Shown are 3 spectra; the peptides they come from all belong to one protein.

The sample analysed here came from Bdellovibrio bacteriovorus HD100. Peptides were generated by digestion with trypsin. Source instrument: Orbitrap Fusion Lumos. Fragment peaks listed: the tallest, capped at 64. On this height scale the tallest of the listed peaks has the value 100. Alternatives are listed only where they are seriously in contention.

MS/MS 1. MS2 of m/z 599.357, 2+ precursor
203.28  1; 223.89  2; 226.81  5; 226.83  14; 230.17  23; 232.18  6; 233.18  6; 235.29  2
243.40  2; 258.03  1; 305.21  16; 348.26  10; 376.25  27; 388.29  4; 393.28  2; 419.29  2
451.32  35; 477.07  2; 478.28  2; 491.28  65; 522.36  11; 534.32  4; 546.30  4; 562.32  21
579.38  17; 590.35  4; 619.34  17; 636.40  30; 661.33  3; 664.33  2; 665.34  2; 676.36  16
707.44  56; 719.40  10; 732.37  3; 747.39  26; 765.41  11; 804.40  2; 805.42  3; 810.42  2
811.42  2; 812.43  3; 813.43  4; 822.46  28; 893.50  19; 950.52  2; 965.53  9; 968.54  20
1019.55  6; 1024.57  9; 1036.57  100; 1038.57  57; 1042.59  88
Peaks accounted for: 451.32 = y1 | 522.36 = y2 | 579.38 = y3 | 636.40 = y4 | 707.44 = y5 | 822.46 = y6 | 376.25 = b1 | 491.28 = b2 | 562.32 = b3 | 619.34 = b4 | 676.36 = b5 | 747.39 = b6 | 348.26 = a1 | 534.32 = a3 | 719.40 = a6 | 590.35 = parent-H2O²⁺ | 305.21 = tag ion
Putative peptide: (+304.21)-ADAGGAK(+304.21)
Estimated confidence: 0.99

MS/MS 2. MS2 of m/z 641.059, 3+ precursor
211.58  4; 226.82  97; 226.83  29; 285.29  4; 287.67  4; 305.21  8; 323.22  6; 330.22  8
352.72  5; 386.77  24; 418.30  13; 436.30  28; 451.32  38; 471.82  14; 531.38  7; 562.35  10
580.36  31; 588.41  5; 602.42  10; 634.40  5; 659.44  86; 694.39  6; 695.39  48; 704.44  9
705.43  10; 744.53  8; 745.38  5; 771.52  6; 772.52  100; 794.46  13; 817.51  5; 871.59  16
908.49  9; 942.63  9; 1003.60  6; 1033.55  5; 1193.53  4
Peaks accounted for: 451.32 = y1 | 580.36 = y2 | 695.39 = y3 | 794.46 = y4 | 908.49 = y5 | 418.30 = b1 | 531.38 = b2 | 602.42 = b3 | 659.44 = b4 | 772.52 = b5 | 871.59 = b6 | 942.63 = b7 | 562.35 = y2-H2O | 1033.55 = y7-NH3 | 744.53 = a5 | 305.21 = tag ion
Putative peptide: (+304.21)-ILAGLVAANVDEK(+304.21)
Estimated confidence: 0.99

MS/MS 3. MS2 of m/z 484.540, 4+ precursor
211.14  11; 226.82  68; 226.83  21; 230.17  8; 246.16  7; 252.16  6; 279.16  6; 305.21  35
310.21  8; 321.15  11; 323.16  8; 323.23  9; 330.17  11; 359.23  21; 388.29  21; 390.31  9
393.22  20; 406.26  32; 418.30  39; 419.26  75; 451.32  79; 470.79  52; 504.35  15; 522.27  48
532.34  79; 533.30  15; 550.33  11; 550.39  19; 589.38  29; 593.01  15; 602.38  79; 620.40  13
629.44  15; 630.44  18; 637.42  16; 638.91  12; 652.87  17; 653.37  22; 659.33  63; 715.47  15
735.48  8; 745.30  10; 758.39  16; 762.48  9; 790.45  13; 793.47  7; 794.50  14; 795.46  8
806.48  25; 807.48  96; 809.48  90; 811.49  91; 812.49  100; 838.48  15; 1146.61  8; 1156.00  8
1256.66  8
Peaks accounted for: 246.16 = y2 | 393.22 = y3 | 522.27 = y4 | 659.33 = y5 | 330.17 = y5²⁺ | 758.39 = y6 | 652.87 = y8²⁺ | 419.26 = b1 | 532.34 = b2 | 589.38 = b5²⁺ | 638.91 = b6²⁺ | 504.35 = a2 | 305.21 = tag ion | 653.37 = y8²⁺ M+1
Putative peptide: (+304.21)-NLVNK(+304.21)VHEFAR
Estimated confidence: 0.99

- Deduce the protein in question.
  Protease HtpX homolog (htpX, Q6MNG9).

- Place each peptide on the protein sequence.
  NLVNKVHEFAR (87-97), ILAGLVAANVDEK (180-192), ADAGGAK (228-234).

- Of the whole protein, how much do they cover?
  covered=31; length=298 residues; coverage=10%